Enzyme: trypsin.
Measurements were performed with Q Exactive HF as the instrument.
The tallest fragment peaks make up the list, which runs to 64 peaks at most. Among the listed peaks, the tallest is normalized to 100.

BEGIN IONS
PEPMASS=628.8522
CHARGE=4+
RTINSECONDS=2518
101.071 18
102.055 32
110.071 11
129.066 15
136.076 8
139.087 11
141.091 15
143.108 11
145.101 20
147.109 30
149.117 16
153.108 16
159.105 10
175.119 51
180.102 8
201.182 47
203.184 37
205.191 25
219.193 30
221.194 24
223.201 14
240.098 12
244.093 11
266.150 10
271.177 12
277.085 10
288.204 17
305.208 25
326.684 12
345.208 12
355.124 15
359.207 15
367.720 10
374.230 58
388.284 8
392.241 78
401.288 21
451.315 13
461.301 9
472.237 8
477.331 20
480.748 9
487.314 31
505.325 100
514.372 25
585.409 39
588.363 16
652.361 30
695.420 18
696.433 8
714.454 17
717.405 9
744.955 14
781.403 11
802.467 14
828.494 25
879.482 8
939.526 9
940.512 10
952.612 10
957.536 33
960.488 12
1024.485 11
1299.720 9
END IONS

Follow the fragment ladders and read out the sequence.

With a charge of 4+, the precursor at m/z 628.8522 amounts to 2511.380 Da as a neutral molecule.

y series, read from the C-terminus, starting from water plus a proton (19.018):
y1 175.119: +156.101 = R
y2 288.204: +113.085 = L/I
y3 401.288: +113.084 = L/I
y4 514.372: +113.084 = L/I
y5 585.409: +71.037 = A
y6 714.454: +129.045 = E
y7 828.494: +114.040 = N
y8 957.536: +129.042 = E
From the last y ion to the whole peptide (MH+): 1554.85 = a gap of unknown composition

In the b series, reading runs from the N-terminus and begins at a proton (1.007):
b1 392.241: +391.234 = S with the terminal +304.21
b2 505.325: +113.084 = L/I
b3 652.361: +147.036 = M(+15.99)
b4 781.403: +129.042 = E
b6 1024.485: +243.082 = tentatively D + Q, or E + N, or G + W, order unknown

Joining the ladders at b 1024.485 and y 957.536: 531.37 = tentatively K(+304.21) + V, order unknown

So far the sequence reads (itraq8)-SLM(ox)E(243.082 Da)(531.37 Da)ENEALLLR, with masses in place of the unread parts. Read L as L or I.

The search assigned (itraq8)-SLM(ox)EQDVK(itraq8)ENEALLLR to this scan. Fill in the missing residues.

QD weighs 243.086, for the gap of 243.082.
VK(itraq8) weighs 531.369, for the gap of 531.37.
Its calculated mass is 2511.383 Da, and the precursor gives 2511.380.

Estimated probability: 0.99
Marked peaks:
imm Q: 101.07
imm E: 102.06
y1: 175.12
int QD: 244.09
y2-17: 271.18
int M(ox)E: 277.09
y2: 288.20
b1: 392.24
y3: 401.29
a2: 477.33
b2-18: 487.31
b2: 505.33
y4: 514.37
y5: 585.41
b3-64: 588.36
b3: 652.36
y9^2: 695.42
y6-18: 696.43
y6: 714.45
b4-64: 717.41
y10^2: 744.96
b4: 781.40
y11^2: 802.47
y7: 828.49
y8-18: 939.53
y8-17: 940.51
y8: 957.54
b6-64: 960.49
b6: 1024.49